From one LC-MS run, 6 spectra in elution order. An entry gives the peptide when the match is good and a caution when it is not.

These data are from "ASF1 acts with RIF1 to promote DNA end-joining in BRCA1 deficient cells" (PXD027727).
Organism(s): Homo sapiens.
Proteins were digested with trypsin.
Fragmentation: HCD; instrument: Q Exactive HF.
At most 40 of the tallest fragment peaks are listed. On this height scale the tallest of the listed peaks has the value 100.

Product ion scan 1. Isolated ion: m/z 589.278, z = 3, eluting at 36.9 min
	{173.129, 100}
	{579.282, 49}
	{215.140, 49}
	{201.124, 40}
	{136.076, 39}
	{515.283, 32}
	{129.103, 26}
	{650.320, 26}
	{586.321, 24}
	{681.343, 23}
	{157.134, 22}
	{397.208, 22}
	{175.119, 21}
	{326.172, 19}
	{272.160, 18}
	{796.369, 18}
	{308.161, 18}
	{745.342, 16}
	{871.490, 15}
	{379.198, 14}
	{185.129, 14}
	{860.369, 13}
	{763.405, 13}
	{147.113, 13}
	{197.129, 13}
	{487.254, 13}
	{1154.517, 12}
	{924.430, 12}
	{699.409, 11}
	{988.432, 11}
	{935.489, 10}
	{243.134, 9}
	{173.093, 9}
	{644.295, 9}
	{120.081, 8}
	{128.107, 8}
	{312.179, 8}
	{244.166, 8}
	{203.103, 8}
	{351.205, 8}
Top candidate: TVAIYSE(me)QDTGQM(ox)HR
How sure: highly likely, 85%
Could also be: -
Theoretical neutral mass: 1764.8101 Da
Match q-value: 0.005
What each peak is: 173.13 [a2], 201.12 [b2], 136.08 [imm Y], 681.34 [y6-CH4SO], 175.12 [y1], 272.16 [b3], 796.37 [y7-CH4SO], 745.34 [y6], 860.37 [y7], 1154.52 [y10-CH4SO], 924.43 [y8-CH4SO], 988.43 [y8], 644.30 [y5], 312.18 [y2], 244.17 [a3]

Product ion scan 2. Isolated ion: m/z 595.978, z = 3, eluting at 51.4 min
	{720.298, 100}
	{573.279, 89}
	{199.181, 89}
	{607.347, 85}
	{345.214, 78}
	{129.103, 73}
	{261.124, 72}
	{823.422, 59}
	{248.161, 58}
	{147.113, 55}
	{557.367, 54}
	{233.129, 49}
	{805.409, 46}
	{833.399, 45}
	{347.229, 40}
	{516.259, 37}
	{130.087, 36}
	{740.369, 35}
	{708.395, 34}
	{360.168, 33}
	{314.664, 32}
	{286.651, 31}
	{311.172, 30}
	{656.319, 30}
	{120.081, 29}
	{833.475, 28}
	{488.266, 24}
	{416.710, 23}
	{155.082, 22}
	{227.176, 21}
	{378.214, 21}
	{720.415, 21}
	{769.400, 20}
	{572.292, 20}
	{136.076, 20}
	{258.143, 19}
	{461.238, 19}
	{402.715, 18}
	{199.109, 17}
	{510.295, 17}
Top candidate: QGPLHGM(ox)LIN(deam)TPYVTK
How sure: highly likely, 90%
Could also be: -
Theoretical neutral mass: 1784.9131 Da
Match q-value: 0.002
What each peak is: 573.28 [b6-NH3], 199.18 [internal-LI-CO], 607.35 [y5], 129.10 [y1-H2O], 261.12 [internal-PY], 823.42 [y7], 248.16 [y2], 147.11 [y1], 233.13 [internal-PY-CO], 805.41 [y7-H2O], 833.40 [b8-NH3], 347.23 [y3], 516.26 [b5-NH3], 130.09 [y1-NH3], 708.40 [y6], 360.17 [b7-H2O^2], 286.65 [b6-H2O^2], 416.71 [b8-H2O^2], 155.08 [internal-GP], 227.18 [internal-LI], 378.21 [b4-H2O], 572.29 [b6-H2O], 136.08 [imm Y], 258.14 [b5-H2O^2], 461.24 [internal-TPYV], 199.11 [internal-TP], 510.30 [y4]

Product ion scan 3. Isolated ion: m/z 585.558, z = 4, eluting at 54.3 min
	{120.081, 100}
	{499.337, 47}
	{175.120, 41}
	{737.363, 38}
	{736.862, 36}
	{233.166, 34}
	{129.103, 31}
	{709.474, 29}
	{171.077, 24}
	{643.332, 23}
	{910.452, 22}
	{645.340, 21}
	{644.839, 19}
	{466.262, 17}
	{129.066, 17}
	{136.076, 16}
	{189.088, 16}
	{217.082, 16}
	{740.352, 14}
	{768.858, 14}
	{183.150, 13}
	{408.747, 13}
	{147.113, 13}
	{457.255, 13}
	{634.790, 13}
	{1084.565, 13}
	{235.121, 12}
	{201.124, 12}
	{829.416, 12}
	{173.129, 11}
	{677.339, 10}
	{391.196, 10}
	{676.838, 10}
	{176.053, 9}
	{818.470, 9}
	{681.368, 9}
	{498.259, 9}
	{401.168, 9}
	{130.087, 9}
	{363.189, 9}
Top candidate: KPFGHN(deam)QSQQDILQENTILK
How sure: less likely, 25%
Could also be: KPFGHNQSQQDILQEN(deam)TILK - less likely, 10%
What each peak is for the first candidate: 120.08 [imm F], 129.10 [y1-H2O], 147.11 [y1], 634.79 [b11^2], 130.09 [y1-NH3]

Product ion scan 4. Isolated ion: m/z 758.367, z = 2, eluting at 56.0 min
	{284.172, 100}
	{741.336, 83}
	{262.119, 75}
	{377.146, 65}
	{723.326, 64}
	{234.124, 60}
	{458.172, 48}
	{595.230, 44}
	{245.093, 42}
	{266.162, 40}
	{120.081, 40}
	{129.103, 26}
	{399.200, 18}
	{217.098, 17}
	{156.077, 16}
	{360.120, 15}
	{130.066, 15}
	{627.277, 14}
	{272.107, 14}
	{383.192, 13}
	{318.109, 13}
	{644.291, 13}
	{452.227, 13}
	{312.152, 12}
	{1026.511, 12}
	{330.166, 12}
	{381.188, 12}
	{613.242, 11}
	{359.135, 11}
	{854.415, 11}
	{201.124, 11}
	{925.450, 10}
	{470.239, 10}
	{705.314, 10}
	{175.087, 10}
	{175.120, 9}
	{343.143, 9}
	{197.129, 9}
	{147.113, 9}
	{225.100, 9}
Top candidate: NFDLTAIPC[+71.0371]AN[+0.9840]HK
How sure: highly likely, 90%
Could also be: -
What each peak is: 284.17 [y2], 741.34 [y6], 262.12 [b2], 377.15 [b3], 234.12 [a2], 458.17 [internal-PC[+71.0371]AN[+0.9840]], 595.23 [internal-PC[+71.0371]AN[+0.9840]H], 245.09 [b2-NH3], 266.16 [y2-H2O], 120.08 [imm F], 129.10 [y1-H2O], 399.20 [y3], 360.12 [b3-NH3], 272.11 [internal-PC[+71.0371]], 452.23 [y4-H2O], 1026.51 [y9], 330.17 [internal-DLT], 381.19 [y3-H2O], 359.14 [b3-H2O], 854.42 [y7], 925.45 [y8], 470.24 [y4], 343.14 [internal-PC[+71.0371]A], 147.11 [y1]

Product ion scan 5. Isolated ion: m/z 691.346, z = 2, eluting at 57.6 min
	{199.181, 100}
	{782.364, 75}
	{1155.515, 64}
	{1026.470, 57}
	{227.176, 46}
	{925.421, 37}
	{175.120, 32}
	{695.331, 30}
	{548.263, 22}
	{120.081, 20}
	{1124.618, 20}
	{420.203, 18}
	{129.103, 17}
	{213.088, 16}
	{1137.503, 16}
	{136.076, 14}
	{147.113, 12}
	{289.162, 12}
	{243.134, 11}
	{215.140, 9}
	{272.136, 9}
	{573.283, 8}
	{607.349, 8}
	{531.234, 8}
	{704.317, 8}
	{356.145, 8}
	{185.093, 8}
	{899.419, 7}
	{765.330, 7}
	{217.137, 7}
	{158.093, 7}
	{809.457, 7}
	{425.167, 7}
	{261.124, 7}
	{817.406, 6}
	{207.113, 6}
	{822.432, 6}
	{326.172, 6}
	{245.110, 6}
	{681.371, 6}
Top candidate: LLETE(me)SFQMNR
How sure: highly likely, 90%
Could also be: -
Theoretical neutral mass: 1380.6708 Da
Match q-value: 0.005
What each peak is: 199.18 [a2], 782.36 [y6], 1155.52 [y9], 1026.47 [y8], 227.18 [b2], 925.42 [y7], 175.12 [y1], 695.33 [y5], 548.26 [y4], 120.08 [imm F], 420.20 [y3], 1137.50 [y9-H2O], 289.16 [y2], 243.13 [internal-LE], 215.14 [internal-LE-CO], 272.14 [y2-NH3], 531.23 [y4-NH3], 765.33 [y6-NH3], 158.09 [y1-NH3]

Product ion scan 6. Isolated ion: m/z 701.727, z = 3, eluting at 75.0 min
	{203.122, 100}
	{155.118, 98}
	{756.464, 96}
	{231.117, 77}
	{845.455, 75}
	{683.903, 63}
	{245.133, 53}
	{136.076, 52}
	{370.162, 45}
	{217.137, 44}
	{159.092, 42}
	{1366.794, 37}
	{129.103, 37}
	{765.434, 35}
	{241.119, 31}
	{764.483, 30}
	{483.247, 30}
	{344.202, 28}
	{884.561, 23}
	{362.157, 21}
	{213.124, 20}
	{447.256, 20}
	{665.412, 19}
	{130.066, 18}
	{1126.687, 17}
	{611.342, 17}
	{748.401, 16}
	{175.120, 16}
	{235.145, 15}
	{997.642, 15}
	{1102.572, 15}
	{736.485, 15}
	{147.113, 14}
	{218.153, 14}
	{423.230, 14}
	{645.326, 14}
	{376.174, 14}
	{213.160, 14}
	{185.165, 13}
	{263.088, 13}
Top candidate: VMMLVYPE(me)ELKPVLTQAK
How sure: highly likely, 85%
Could also be: VMMLVYPEE(me)LKPVLTQAK - less likely, 5%
Theoretical neutral mass: 2102.1520 Da
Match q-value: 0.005
What each peak is for the first candidate: 203.12 [a2], 756.46 [y7], 231.12 [b2], 683.90 [y12^2], 245.13 [internal-ML], 136.08 [imm Y], 370.16 [internal-PE(me)E], 217.14 [internal-ML-CO], 1366.79 [y12], 129.10 [y1-H2O], 765.43 [y13^2], 241.12 [internal-PE(me)], 483.25 [internal-PE(me)EL], 344.20 [internal-MLV], 884.56 [y8], 362.16 [b3], 213.12 [internal-PE(me)-CO], 447.26 [y4], 1126.69 [y10], 611.34 [internal-PE(me)ELK], 997.64 [y9], 147.11 [y1], 218.15 [y2], 376.17 [internal-MML], 213.16 [internal-LV], 185.17 [internal-LV-CO], 263.09 [internal-MM]